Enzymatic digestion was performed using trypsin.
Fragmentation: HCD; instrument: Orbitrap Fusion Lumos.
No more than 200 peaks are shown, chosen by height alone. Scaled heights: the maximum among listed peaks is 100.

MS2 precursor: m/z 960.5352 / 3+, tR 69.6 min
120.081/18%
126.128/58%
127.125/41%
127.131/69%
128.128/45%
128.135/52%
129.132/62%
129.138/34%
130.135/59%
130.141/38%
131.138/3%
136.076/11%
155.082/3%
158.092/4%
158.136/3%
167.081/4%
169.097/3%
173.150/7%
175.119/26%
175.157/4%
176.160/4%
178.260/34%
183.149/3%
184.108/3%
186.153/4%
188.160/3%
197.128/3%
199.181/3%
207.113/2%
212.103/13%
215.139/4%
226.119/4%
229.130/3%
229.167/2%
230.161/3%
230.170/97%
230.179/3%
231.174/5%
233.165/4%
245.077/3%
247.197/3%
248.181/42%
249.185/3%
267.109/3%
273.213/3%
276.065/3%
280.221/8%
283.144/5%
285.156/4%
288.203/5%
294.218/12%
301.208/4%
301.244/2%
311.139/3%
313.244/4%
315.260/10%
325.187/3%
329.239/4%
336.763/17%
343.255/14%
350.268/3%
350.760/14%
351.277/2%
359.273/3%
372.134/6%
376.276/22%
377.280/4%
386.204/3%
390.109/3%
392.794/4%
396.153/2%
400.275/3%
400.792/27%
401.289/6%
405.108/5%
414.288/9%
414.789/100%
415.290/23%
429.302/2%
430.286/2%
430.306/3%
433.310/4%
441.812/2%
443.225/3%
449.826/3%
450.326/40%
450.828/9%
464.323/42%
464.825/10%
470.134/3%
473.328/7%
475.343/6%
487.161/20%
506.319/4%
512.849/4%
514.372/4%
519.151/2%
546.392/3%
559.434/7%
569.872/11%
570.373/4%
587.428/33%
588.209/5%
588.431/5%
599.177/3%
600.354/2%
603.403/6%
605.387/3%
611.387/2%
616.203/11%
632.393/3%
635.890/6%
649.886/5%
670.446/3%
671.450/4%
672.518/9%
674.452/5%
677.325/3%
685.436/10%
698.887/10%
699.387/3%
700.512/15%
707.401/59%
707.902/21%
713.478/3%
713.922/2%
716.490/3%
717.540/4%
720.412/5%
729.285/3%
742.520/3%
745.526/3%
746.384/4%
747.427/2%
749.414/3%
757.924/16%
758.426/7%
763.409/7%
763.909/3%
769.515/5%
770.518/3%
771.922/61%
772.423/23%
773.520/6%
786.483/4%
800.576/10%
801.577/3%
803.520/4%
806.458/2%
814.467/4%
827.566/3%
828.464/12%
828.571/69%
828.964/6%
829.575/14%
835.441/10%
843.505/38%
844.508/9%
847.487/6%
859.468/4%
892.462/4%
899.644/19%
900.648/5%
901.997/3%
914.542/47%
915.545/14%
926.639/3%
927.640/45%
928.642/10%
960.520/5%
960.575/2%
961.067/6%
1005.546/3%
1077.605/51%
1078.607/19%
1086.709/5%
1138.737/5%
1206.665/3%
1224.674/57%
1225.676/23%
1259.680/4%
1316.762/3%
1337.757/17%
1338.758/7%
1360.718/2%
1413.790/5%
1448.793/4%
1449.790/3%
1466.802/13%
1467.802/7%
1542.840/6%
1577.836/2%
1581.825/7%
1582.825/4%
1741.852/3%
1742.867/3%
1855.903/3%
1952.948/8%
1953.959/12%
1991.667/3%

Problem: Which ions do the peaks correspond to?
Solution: y1 at 175.119, y2 at 288.203, y4 at 514.372, y6 at 685.436, y7 at 786.483, y8 at 843.505, y9 at 914.542, y10 at 1077.605, y11 at 1224.674, y12 at 1337.757, y13 at 1466.802, y14 at 1581.825, y15 at 1741.852, y16 at 1855.903, y17 at 1952.948, b1 at 587.428, b1^2 at 294.218, b2 at 700.512, b2^2 at 350.760, b3 at 828.571, b3^2 at 414.789, b4 at 927.640, b4^2 at 464.323, b5^2 at 512.849, b6 at 1138.737, b6^2 at 569.872, b7^2 at 649.886, b8 at 1413.790, b8^2 at 707.401, b9 at 1542.840, b9^2 at 771.922, b10^2 at 828.464, b11^2 at 901.997, y1-NH3 at 158.092, y5-NH3 at 611.387, y11-H2O at 1206.665, y13-H2O at 1448.793, b8-NH3^2 at 698.887, b9-NH3^2 at 763.409, a1 at 559.434, a2 at 672.518, a3 at 800.576, a4 at 899.644, PN-CO internal at 184.108, VP internal at 197.128, PN internal at 212.103, DE internal at 245.077, C[Carbamidomethyl]D internal at 276.065, FY-CO internal at 283.144, GNL internal at 285.156, FY internal at 311.139, QVP internal at 325.187, PNC[Carbamidomethyl] internal at 372.134, TGNL internal at 386.204, NC[Carbamidomethyl]D internal at 390.109, C[Carbamidomethyl]DE internal at 405.108, PNC[Carbamidomethyl]D internal at 487.161, NC[Carbamidomethyl]DE internal at 519.151, PNC[Carbamidomethyl]DE internal at 616.203, PNC[Carbamidomethyl]DEI internal at 729.285, imm(F) at 120.081, imm(Y) at 136.076, intact tag at 230.170, reporter at 126.128, reporter at 127.125, reporter at 127.131, reporter at 128.128, reporter at 128.135, reporter at 129.132, reporter at 129.138, reporter at 130.135, reporter at 130.141, reporter at 131.138, intact tag M+1 at 231.174, b3^2 M+1 at 415.290, b4^2 M+1 at 464.825, b6^2 M+1 at 570.373, b1 M+1 at 588.431, b8-NH3^2 M+1 at 699.387, b8^2 M+1 at 707.902, b9-NH3^2 M+1 at 763.909, b9^2 M+1 at 772.423, a3 M+1 at 801.577, b10^2 M+1 at 828.964, b3 M+1 at 829.575, y8 M+1 at 844.508, a4 M+1 at 900.648, y9 M+1 at 915.545, b4 M+1 at 928.642, y10 M+1 at 1078.607, y11 M+1 at 1225.676, y12 M+1 at 1338.758, y13-H2O M+1 at 1449.790, y13 M+1 at 1467.802, y14 M+1 at 1582.825, y15 M+1 at 1742.867, y17 M+1 at 1953.959

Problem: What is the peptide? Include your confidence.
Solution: [TMT6plex]-K[TMT6plex]IQVPNC[Carbamidomethyl]DEIFYAGTGNLLLR
Assignment confidence: very high
Alternative assignments: none

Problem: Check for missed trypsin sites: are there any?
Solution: 1: after K1.